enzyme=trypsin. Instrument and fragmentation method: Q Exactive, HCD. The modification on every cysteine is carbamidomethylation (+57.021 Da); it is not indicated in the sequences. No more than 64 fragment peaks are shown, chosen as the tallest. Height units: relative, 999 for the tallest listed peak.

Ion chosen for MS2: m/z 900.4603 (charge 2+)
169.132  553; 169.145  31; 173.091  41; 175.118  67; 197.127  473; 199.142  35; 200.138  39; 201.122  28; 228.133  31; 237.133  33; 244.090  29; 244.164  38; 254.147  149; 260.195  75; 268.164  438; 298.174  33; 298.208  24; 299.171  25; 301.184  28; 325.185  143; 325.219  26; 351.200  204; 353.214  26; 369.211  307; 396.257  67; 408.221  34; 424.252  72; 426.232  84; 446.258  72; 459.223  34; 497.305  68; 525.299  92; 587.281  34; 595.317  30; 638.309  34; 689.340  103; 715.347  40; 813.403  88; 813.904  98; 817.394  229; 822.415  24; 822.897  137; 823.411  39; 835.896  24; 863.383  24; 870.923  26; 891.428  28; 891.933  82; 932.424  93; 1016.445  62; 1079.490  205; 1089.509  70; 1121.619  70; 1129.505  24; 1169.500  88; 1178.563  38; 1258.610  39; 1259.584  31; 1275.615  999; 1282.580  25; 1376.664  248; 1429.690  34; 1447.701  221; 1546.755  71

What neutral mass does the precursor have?
M = (m/z − 1.00728) × 2 = 1798.906 Da.

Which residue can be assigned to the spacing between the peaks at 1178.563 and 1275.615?
They sit 97.052 apart, and that matches proline (P) (residue mass 97.053).

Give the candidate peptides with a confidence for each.
GVPVATPVFDGANEGEIK
Estimated probability: 0.99

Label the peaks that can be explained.
ion	m/z
y2	260.195
y4	446.258
y6	689.340
y8	817.394
y9	932.424
y10	1079.490
y11	1178.563
y12	1275.615
y12 2+	638.309
y13	1376.664
y14	1447.701
y15	1546.755
y16 2+	822.415
b3	254.147
b4	353.214
b5	424.252
b6	525.299
y14-H2O	1429.690
y14-H2O 2+	715.347
y16-H2O 2+	813.403
y16-NH3 2+	813.904
a4	325.219
a5	396.257
a6	497.305
prec-NH3 2+	891.933
internal-VP-CO	169.132
internal-AT	173.091
internal-VP	197.127
internal-NE	244.090
internal-PVA	268.164
internal-TPV	298.174
internal-PVAT	369.211
internal-PVFD	459.223
internal-PVFDGA	587.281

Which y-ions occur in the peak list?
y2, y4, y6, y8, y9, y10, y11, y12, y13, y14, y15 and y16.

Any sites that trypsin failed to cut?
None.